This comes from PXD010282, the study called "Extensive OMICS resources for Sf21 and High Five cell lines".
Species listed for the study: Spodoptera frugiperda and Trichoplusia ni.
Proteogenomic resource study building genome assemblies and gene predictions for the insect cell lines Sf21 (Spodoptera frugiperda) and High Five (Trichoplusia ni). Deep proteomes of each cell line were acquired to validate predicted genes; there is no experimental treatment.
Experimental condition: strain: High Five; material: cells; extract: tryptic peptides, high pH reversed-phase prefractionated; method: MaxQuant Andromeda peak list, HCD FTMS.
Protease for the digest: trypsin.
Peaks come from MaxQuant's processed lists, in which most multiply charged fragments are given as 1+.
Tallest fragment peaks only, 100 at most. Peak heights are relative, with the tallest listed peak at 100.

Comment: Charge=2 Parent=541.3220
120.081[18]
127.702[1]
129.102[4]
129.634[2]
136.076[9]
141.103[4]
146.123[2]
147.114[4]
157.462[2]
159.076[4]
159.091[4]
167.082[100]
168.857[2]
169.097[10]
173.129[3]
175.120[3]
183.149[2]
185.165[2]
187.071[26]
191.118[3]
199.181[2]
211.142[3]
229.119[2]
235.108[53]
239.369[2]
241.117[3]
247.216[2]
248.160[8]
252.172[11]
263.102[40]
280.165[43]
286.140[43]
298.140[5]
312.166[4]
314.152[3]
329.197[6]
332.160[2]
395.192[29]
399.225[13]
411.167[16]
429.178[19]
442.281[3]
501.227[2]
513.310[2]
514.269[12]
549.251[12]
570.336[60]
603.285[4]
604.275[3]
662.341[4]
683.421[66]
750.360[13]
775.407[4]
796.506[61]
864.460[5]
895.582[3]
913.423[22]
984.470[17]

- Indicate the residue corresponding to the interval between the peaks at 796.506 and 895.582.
  The step is 99.076; valine (V) has residue mass 99.068 and matches it.

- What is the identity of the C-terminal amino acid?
  Arginine (R)

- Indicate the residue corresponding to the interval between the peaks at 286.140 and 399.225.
  For a gap of 113.085, the match is leucine or isoleucine (L/I), with residue mass 113.084.

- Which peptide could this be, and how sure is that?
  DAVIIGAIGPR
Certainty: 0.99

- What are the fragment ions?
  {"159.076": "a2", "175.120": "y1", "187.071": "b2", "286.140": "b3", "312.166": "y3-NH3", "329.197": "y3", "399.225": "b4", "442.281": "y4", "513.310": "y5", "570.336": "y6", "683.421": "y7", "796.506": "y8", "895.582": "y9"}

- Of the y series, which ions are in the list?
  y1, y3, y4, y5, y6, y7, y8 and y9.

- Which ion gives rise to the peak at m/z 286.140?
  The ion at m/z 286.140 is b3, corresponding to the first 3 residues (DAV), charge 1+.

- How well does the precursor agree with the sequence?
  The theoretical m/z is 541.3218, which gives an error of +0.3 ppm.